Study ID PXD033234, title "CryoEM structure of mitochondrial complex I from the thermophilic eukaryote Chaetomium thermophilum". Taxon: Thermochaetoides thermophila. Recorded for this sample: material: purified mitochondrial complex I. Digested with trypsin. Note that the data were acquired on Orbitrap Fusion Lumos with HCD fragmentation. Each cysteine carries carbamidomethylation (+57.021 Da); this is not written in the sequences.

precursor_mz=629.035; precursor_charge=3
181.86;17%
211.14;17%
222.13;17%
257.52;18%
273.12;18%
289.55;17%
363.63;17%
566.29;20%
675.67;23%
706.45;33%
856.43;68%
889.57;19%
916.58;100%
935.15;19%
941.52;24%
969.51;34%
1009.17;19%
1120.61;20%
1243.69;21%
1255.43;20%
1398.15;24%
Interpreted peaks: {"int(LP)": 211.14, "y6": 706.45, "b9": 856.43, "y8": 916.58, "a10": 941.52, "b10": 969.51}
Peptide call: ARQGDVASALPIFVSILK
Match confidence: 0.60
Lower-ranked matches: none of these - 0.40
Measured neutral mass: 1884.083 Da